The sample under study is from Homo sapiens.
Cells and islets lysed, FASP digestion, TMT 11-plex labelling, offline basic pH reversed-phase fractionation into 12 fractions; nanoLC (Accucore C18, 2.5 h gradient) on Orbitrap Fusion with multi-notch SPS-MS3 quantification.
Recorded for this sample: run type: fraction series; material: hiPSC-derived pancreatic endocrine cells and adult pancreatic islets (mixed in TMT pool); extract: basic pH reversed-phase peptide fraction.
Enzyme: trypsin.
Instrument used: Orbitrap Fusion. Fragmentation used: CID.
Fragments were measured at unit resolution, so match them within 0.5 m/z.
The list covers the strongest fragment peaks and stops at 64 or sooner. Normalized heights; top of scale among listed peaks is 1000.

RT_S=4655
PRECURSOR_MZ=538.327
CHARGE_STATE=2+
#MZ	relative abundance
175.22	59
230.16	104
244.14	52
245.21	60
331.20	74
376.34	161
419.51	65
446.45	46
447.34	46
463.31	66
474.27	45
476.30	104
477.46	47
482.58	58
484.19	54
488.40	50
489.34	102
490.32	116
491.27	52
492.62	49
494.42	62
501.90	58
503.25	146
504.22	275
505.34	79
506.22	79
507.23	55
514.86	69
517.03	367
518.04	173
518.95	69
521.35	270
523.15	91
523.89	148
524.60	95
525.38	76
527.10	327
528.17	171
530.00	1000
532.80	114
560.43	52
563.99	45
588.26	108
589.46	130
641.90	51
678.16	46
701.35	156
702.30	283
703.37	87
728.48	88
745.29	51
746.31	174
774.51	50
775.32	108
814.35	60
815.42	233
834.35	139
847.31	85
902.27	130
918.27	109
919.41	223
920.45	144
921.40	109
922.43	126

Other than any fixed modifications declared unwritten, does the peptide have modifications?
Yes. Present: a TMT 6/10/11-plex tag on the N-terminus.

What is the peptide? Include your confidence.
  (tmt)-TWALLSR, 95%

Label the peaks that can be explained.
517.03  b2
701.35  b4
588.26  b3
489.34  a2
331.20  b1
814.35  b5
175.22  y1
560.43  a3
244.14  y2-H2O
745.29  y6
488.40  y4

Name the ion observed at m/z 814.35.
The signal at m/z 814.35 is annotated b5: the first 5 residues (TWALL), charge 1+.